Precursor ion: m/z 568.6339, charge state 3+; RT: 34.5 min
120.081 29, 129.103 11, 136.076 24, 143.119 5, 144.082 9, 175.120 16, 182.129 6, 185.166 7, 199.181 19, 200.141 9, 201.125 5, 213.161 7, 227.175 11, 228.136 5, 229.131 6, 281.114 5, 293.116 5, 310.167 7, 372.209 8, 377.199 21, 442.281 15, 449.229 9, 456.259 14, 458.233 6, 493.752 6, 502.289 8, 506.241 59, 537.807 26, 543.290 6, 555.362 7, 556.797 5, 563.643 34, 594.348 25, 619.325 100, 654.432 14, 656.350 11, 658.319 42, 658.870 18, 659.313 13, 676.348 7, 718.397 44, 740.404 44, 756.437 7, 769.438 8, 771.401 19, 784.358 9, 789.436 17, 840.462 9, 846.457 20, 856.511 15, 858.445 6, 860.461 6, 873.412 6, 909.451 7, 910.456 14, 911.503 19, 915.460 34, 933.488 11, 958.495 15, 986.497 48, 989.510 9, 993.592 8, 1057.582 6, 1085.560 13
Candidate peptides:
  ASRLDDLSGAVLEMAR: 0.99
Modified residues: none
Molecular formula: C70H122N22O25S
Theoretical neutral mass: 1702.8672 Da
Precursor error: +7.4 ppm
Explained intensity: 51%
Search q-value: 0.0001
Source protein: Tetratricopeptide repeat-containing protein (SAMN02745219_00746, A0A1M6CSI7)
Residues the ladder does not order: A1-D5, M14-A15
Annotated peaks: y1 = 175.120, y3 = 377.199, y4 = 506.241, y5 = 619.325, y5 2+ = 310.167, y6 = 718.397, y7 = 789.436, y8 = 846.457, y9 = 933.488, b5 = 543.290, b6 = 658.319, b7 = 771.401, b8 = 858.445, b9 = 915.460, b9 2+ = 458.233, b10 = 986.497, b10 2+ = 493.752, b11 = 1085.560, y2-NH3 = 229.131, b9-H2O 2+ = 449.229, a10 = 958.495, internal-VL-CO = 185.166, internal-LS = 201.125, internal-VL = 213.161, internal-GAV = 228.136

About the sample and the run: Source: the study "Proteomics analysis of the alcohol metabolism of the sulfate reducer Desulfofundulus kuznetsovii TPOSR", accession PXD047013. Sample: Desulfofundulus sp. TPOSR. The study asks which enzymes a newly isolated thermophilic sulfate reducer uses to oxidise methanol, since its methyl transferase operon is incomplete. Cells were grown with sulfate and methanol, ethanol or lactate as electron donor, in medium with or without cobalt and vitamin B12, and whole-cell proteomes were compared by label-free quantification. Conditions of this sample: strain: TPOSR (DSM 110707); genome: GCF_011393055.1; material: cells; treatment: lactate (20 mM) as electron donor; time: mid-exponential phase. Protease used: trypsin. Mass spectrometer: Orbitrap Exploris 480. Fragmentation method: HCD.